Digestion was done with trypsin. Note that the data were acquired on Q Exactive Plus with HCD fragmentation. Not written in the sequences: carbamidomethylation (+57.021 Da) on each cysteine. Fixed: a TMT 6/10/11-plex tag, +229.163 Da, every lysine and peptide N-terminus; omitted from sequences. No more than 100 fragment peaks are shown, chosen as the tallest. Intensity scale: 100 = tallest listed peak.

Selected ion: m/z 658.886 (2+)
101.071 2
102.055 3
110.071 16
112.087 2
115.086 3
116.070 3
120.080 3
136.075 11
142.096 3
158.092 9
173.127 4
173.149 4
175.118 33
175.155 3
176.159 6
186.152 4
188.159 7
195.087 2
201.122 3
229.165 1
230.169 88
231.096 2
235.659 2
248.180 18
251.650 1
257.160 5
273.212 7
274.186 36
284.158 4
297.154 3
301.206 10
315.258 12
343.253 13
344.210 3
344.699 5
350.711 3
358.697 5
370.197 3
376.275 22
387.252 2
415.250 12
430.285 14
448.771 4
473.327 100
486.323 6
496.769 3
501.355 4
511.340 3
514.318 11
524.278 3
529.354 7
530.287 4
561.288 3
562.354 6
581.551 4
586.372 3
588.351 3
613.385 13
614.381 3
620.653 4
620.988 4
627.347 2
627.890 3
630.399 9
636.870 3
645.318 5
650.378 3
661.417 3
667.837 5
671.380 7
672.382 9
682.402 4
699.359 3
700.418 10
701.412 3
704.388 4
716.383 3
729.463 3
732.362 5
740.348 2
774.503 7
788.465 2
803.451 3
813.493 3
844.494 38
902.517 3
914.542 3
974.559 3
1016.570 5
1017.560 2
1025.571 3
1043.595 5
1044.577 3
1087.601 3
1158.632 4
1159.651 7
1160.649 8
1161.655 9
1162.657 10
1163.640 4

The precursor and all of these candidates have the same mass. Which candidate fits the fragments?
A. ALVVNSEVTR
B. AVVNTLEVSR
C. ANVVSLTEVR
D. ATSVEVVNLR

C, peptide ANVVSLTEVR. Totals of matched b and y ions: 4 for A, 5 for B, 14 for C and 4 for D.

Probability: 0.99
Peaks accounted for:
230.169,whole tag
274.186,y2+
175.118,y1+
613.385,b4+
415.250,b2+
514.318,b3+
700.418,b5+
301.206,b1+
158.092,y1-NH3+
273.212,a1+
486.323,a3+
1043.595,b8+
257.160,y2-NH3+
1016.570,y9+
704.388,y6+
682.402,b5-H2O+
914.542,b7+
813.493,b6+
902.517,y8+
803.451,y7+
650.378,precursor-NH3++
1025.571,b8-H2O+
102.055,immonium E
387.252,a2+
112.087,immonium R-NH3